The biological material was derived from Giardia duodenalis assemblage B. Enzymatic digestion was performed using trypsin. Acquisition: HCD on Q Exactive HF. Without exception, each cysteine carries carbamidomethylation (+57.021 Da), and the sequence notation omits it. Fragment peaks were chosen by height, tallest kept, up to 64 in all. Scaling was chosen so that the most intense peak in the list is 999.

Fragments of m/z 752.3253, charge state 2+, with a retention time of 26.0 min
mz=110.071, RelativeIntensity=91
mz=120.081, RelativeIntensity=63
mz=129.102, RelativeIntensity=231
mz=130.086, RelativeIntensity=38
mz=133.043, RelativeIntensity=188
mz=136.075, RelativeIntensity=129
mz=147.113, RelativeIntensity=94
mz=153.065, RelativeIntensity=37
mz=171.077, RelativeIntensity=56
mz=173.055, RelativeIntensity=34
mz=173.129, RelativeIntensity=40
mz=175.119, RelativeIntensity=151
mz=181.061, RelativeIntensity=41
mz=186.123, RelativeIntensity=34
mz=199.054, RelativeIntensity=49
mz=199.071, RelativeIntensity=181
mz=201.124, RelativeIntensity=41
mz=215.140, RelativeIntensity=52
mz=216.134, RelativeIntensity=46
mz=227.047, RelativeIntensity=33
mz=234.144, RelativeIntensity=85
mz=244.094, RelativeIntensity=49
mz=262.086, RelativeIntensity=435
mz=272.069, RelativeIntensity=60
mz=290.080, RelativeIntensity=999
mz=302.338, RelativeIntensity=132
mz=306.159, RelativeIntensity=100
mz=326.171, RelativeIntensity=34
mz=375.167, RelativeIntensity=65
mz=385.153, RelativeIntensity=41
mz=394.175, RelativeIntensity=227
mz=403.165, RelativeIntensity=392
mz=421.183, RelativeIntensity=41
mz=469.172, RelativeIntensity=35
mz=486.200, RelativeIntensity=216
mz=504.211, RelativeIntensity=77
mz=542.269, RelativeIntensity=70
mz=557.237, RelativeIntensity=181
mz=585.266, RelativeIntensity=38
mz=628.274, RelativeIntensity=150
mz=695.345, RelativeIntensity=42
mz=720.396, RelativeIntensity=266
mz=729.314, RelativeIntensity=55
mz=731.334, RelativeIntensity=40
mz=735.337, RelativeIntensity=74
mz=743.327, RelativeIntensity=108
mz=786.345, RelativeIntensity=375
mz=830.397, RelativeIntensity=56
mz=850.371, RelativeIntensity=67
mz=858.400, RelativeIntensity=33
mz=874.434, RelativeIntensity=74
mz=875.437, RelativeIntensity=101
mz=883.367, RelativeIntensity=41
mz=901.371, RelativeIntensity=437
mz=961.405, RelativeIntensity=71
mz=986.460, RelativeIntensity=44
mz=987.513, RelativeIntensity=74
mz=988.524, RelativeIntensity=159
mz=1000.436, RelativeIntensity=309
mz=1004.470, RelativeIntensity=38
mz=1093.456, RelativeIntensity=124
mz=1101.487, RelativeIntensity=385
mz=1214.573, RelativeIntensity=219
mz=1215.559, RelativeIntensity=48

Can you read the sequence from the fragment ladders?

In neutral form, the 2+ precursor at m/z 752.3253 has a mass of 1502.636 Da.

y series, read from the C-terminus, beginning at water plus a proton (19.018):
y1 147.113: +128.095 = K
y2 234.144: +87.031 = S
y3 394.175: +160.031 = C(+57.02)
y4 557.237: +163.062 = Y
y5 628.274: +71.037 = A
y7 786.345: +158.071 = a gap consistent with A + S, or G + T
y8 901.371: +115.026 = D
y9 1000.436: +99.065 = V
y10 1101.487: +101.051 = T
y11 1214.573: +113.086 = L/I
From the final y ion to the full peptide (MH+): 289.07 = a gap consistent with C(+57.02) + E

b series | from N-terminus | start H+ (1.007):
b2 290.080: +289.073 = a gap consistent with C(+57.02) + E
b3 403.165: +113.085 = L/I
b4 504.211: +101.046 = T

Together the steps give <gap 289.073>LTVD<gap 158.071>AYCSK, with each open stretch written as its mass. L = Leu or Ile.

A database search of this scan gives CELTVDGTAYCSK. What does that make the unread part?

289.073 Da is C[Carbamidomethyl]E, whose residues add up to 289.073.
158.071 Da is GT, whose residues add up to 158.069.
The whole peptide comes to 1502.638 Da, against 1502.636 measured.

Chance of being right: 99%
What each peak is: 129.102: y1-H2O, 130.086: y1-NH3, 133.043: a1, 136.075: imm. Y, 147.113: y1, 173.055: internal DG, 173.129: internal TV-CO, 201.124: internal TV, 215.140: internal LT, 216.134: y2-H2O, 234.144: y2, 262.086: a2, 272.069: b2-H2O, 290.080: b2, 375.167: a3, 385.153: b3-H2O, 394.175: y3, 403.165: b3, 486.200: b4-H2O, 504.211: b4, 557.237: y4, 585.266: b5-H2O, 628.274: y5, 743.327: parent-H2O^2, 786.345: y7, 883.367: y8-H2O, 901.371: y8, 1000.436: y9, 1101.487: y10, 1214.573: y11